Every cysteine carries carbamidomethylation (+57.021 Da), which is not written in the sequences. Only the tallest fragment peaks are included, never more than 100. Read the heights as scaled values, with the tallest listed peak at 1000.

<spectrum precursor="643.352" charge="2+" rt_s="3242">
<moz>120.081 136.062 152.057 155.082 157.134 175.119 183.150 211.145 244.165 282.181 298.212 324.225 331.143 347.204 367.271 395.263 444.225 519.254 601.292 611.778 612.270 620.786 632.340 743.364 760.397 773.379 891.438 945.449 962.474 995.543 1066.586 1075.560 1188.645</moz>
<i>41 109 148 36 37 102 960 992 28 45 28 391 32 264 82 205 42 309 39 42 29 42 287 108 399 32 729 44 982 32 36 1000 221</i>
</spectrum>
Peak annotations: 175.12: y1 | 183.15: a2 | 211.15: b2 | 298.21: int LLA | 324.23: b3 | 331.14: int AMQ | 347.20: y3 | 367.27: a4 | 395.26: b4 | 444.23: y4-H2O | 519.25: y5 | 632.34: y6 | 743.36: y7-NH3 | 760.40: y7 | 891.44: y8 | 945.45: y9-NH3 | 962.47: y9 | 1075.56: y10 | 1188.65: y11
Likeliest peptide: PLLAMQLGDTAR, 99%
PTMs: none; Formula: C55H96N16O17S; Share of listed intensity explained: 91%; Protein match: Monooxygenase (BruAb1_0763, Q57E03); Organism: Brucella abortus; Measured neutral mass: 1284.689 Da; Order taken from the database: G8-D9, T10-A11

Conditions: The sample was sourced from Brucella abortus. Conditions of this sample: strain: 104-M; material: cells. Peptides were generated by digestion with trypsin. The peptides were measured on Q Exactive.